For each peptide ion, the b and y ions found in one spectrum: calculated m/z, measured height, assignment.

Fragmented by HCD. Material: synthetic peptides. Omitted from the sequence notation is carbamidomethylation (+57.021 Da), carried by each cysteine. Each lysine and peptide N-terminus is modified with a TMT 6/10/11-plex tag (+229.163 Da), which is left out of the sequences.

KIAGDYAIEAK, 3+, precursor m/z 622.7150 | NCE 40
* 1177.698 / 3 = b7
* 1166.625 / 1 = y9
* 1106.661 / 2 = b6
* 1095.588 / 1 = y8
* 943.598 / 6 = b5
* 923.540 / 4 = y6
* 771.549 / 1 = b3
* 760.477 / 4 = y5
* 710.416 / 3 = b9^2
* 700.512 / 1 = b2
* 689.440 / 9 = y4
* 645.895 / 5 = b8^2
* 589.353 / 28 = b7^2
* 587.428 / 5 = b1
* 576.355 / 24 = y3
* 553.834 / 26 = b6^2
* 472.302 / 100 = b5^2
* 447.313 / 25 = y2
* 414.789 / 4 = b4^2
* 386.278 / 7 = b3^2
* 376.276 / 17 = y1
* 350.760 / 7 = b2^2
* 294.218 / 9 = b1^2

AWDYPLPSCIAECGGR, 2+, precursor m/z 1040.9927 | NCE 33
* 1780.778 / 1 = y15
* 1594.699 / 3 = y14
* 1479.672 / 23 = y13
* 1432.713 / 1 = b10
* 1319.629 / 1 = b9
* 1316.609 / 27 = y12
* 1219.556 / 3 = y11
* 1106.472 / 20 = y10
* 975.514 / 20 = b6
* 922.387 / 3 = y8
* 862.430 / 8 = b5
* 765.377 / 28 = b4
* 762.356 / 2 = y7
* 649.272 / 4 = y6
* 602.314 / 100 = b3
* 578.235 / 3 = y5
* 553.740 / 1 = y10^2
* 487.287 / 11 = b2
* 449.193 / 13 = y4
* 301.207 / 26 = b1
* 289.162 / 3 = y3
* 175.119 / 5 = y1

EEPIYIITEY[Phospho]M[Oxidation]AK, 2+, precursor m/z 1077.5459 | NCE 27
* 1778.816 / 7 = b12
* 1666.836 / 28 = y11
* 1456.700 / 17 = y9
* 1317.714 / 9 = b9
* 1293.636 / 9 = y8
* 1188.671 / 10 = b8
* 1180.552 / 30 = y7
* 1087.624 / 31 = b7
* 974.540 / 28 = b6
* 861.456 / 21 = b5
* 837.378 / 13 = y4
* 833.922 / 5 = y11^2
* 698.392 / 31 = b4
* 488.255 / 100 = b2
* 447.313 / 11 = y2
* 376.276 / 31 = y1
* 359.213 / 23 = b1

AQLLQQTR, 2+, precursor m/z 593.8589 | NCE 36
* 1012.599 / 18 = b7
* 911.551 / 23 = b6
* 886.510 / 43 = y7
* 783.493 / 53 = b5
* 758.452 / 24 = y6
* 655.434 / 85 = b4
* 645.368 / 25 = y5
* 542.350 / 100 = b3
* 532.284 / 15 = y4
* 429.266 / 58 = b2
* 404.225 / 10 = y3
* 301.207 / 40 = b1
* 276.167 / 12 = y2
* 175.119 / 58 = y1

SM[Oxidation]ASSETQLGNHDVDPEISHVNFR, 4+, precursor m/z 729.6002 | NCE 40
* 1427.691 / 8 = y12
* 1351.636 / 5 = b11
* 1312.664 / 8 = y11
* 1213.596 / 12 = y10
* 1180.572 / 6 = b9
* 1098.569 / 100 = y9
* 1067.488 / 13 = b8
* 1039.506 / 6 = y18^2
* 1001.516 / 16 = y8
* 939.429 / 14 = b7
* 909.412 / 20 = b15^2
* 872.474 / 45 = y7
* 868.411 / 7 = y15^2
* 851.899 / 4 = b14^2
* 838.381 / 30 = b6
* 802.365 / 9 = b13^2
* 759.390 / 100 = y6
* 744.851 / 3 = b12^2
* 709.339 / 18 = b5
* 672.358 / 52 = y5
* 622.307 / 25 = b4
* 607.302 / 5 = y10^2
* 549.788 / 10 = y9^2
* 535.299 / 87 = y4
* 501.262 / 3 = y8^2
* 464.238 / 22 = b2
* 436.741 / 6 = y7^2
* 436.230 / 44 = y3
* 380.198 / 16 = y6^2
* 336.682 / 27 = y5^2
* 322.187 / 11 = y2
* 317.202 / 19 = b1
* 175.119 / 42 = y1

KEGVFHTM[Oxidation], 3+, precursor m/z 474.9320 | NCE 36
* 1019.629 / 11 = b5
* 872.561 / 14 = b4
* 773.492 / 5 = b3
* 629.371 / 1 = b7^2
* 587.428 / 2 = b1
* 578.848 / 11 = b6^2
* 510.318 / 100 = b5^2
* 436.784 / 57 = b4^2
* 404.160 / 1 = y3
* 387.250 / 18 = b3^2
* 358.739 / 6 = b2^2
* 294.218 / 2 = b1^2
* 267.101 / 16 = y2
* 166.053 / 13 = y1

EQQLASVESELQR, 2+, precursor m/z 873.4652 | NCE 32
* 1571.811 / 22 = b12
* 1443.753 / 18 = b11
* 1387.718 / 50 = y12
* 1330.669 / 45 = b10
* 1259.659 / 38 = y11
* 1201.626 / 15 = b9
* 1131.600 / 51 = y10
* 1114.594 / 54 = b8
* 1018.516 / 81 = y9
* 985.552 / 31 = b7
* 947.479 / 60 = y8
* 886.483 / 51 = b6
* 860.447 / 21 = y7
* 799.451 / 80 = b5
* 761.379 / 26 = y6
* 728.414 / 77 = b4
* 632.336 / 81 = y5
* 615.330 / 99 = b3
* 545.304 / 9 = y4
* 487.271 / 66 = b2
* 416.262 / 59 = y3
* 359.213 / 100 = b1
* 303.178 / 13 = y2
* 175.119 / 88 = y1

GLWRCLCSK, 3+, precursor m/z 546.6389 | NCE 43
* 1015.571 / 3 = b6
* 896.453 / 24 = y5
* 736.422 / 30 = y4
* 676.362 / 4 = y8^2
* 623.338 / 100 = y3
* 619.820 / 9 = y7^2
* 588.304 / 8 = b7^2
* 586.355 / 40 = b3
* 508.289 / 6 = b6^2
* 463.308 / 86 = y2
* 451.747 / 10 = b5^2
* 400.276 / 87 = b2
* 376.276 / 66 = y1
* 371.732 / 28 = b4^2
* 312.173 / 4 = y3^2
* 287.192 / 32 = b1

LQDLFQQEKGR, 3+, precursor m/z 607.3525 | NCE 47
* 1121.626 / 2 = y7
* 974.558 / 3 = y6
* 846.500 / 6 = y5
* 739.402 / 2 = y10^2
* 718.441 / 2 = y4
* 699.424 / 17 = b4
* 675.372 / 1 = y9^2
* 617.859 / 2 = y8^2
* 589.398 / 4 = y3
* 586.340 / 100 = b3
* 561.317 / 2 = y7^2
* 487.783 / 1 = y6^2
* 471.313 / 21 = b2
* 359.724 / 1 = y4^2
* 343.254 / 35 = b1
* 295.203 / 6 = y3^2
* 232.140 / 10 = y2
* 175.119 / 19 = y1

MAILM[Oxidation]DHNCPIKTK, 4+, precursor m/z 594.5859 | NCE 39
* 1044.718 / 4 = y5
* 920.478 / 6 = b6
* 834.581 / 2 = y3
* 805.451 / 4 = b5
* 785.942 / 5 = y9^2
* 728.429 / 9 = y8^2
* 672.378 / 1 = y13^3
* 666.309 / 2 = b9^2
* 659.899 / 53 = y7^2
* 658.416 / 24 = b4
* 611.004 / 2 = y11^3
* 602.878 / 62 = y6^2
* 586.294 / 10 = b8^2
* 545.332 / 41 = b3
* 529.272 / 6 = b7^2
* 524.297 / 4 = y9^3
* 522.863 / 100 = y5^2
* 485.955 / 17 = y8^3
* 477.323 / 15 = y2
* 474.336 / 7 = y4^2
* 432.248 / 23 = b2
* 417.794 / 13 = y3^2
* 376.276 / 13 = y1
* 361.211 / 9 = b1

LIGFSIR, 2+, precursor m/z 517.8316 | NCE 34
* 860.544 / 16 = b6
* 747.460 / 62 = b5
* 692.409 / 37 = y6
* 660.428 / 29 = b4
* 579.325 / 23 = y5
* 522.303 / 3 = y4
* 513.360 / 21 = b3
* 456.338 / 23 = b2
* 375.235 / 4 = y3
* 343.254 / 48 = b1
* 288.203 / 6 = y2
* 175.119 / 100 = y1

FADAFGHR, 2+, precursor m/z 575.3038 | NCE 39
* 975.489 / 17 = b7
* 838.430 / 51 = b6
* 781.408 / 25 = b5
* 773.369 / 17 = y7
* 702.332 / 9 = y6
* 634.340 / 27 = b4
* 587.305 / 100 = y5
* 563.303 / 96 = b3
* 516.268 / 6 = y4
* 488.248 / 4 = b7^2
* 448.276 / 14 = b2
* 377.239 / 22 = b1
* 369.199 / 5 = y3
* 312.178 / 6 = y2
* 175.119 / 94 = y1